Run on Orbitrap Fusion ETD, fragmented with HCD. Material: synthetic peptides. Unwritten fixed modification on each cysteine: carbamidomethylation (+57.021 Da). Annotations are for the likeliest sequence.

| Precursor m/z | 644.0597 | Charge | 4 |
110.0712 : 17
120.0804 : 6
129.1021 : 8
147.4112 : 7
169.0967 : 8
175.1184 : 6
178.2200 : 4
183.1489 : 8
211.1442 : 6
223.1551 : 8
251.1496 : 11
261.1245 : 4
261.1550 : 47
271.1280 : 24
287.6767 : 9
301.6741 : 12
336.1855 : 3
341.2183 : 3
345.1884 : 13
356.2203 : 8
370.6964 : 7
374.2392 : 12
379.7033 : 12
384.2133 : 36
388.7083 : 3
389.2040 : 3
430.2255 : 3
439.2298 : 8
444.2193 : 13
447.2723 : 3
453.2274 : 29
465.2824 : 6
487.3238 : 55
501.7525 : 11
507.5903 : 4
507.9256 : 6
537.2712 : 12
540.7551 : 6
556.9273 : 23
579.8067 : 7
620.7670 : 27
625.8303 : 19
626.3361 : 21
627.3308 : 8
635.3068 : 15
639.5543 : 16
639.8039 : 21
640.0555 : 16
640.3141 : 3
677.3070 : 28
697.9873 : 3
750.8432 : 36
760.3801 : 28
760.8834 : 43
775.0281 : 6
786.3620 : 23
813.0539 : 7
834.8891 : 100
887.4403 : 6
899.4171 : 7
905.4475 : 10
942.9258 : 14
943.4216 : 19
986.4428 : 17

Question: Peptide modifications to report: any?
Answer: Modifications to report: none.

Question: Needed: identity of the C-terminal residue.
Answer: Arginine, i.e. R.

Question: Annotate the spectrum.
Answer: 175.1184 is y1 +R, 540.7551 is y9++, 620.7670 is y10++ +C, 677.3070 is y11++ +L, 750.8432 is y12++ +F, 786.3620 is y13++ +A, 834.8891 is y14++ +P, 556.9273 is y14+++, 899.4171 is y15++ +E, 942.9258 is y16++ +S, 986.4428 is y17++ +S, 775.0281 is y20+++ +LTH, 251.1496 is b2 +HL, 465.2824 is b4 +LT, 301.6741 is b5++ +H, 345.1884 is b6++ +S, 388.7083 is b7++ +S, 905.4475 is b8 +E, 453.2274 is b8++, 501.7525 is b9++ +P, 537.2712 is b10++ +A, 447.2723 is b4-H2O, 336.1855 is b6-H2O++, 379.7033 is b7-H2O++, 887.4403 is b8-H2O, 444.2193 is b8-H2O++, 223.1551 is a2, 639.5543 is parent-H2O++++, 639.8039 is parent-NH3++++, 169.0967 is int. PA, 261.1550 is int. FL, 439.2298 is int. LTHS, 110.0712 is imm. H, 120.0804 is imm. F, 389.2040 is b7++ isotope, 640.0555 is parent-NH3++++ isotope, 640.3141 is parent-NH3++++ 2nd isotope, 943.4216 is y16++ isotope

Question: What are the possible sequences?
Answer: {"HLLTHSSEPAFLCAECGRGFQR": "99%"}

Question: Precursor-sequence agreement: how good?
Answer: Error in ppm: +1.3 (calculated m/z 644.0589).

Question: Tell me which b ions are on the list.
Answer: b2, b4, b5, b6, b7, b8, b9 and b10.

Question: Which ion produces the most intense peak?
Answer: m/z 834.8891 is assigned as y14++, that is, the last 14 residues (PAFLCAECGRGFQR), charge 2+.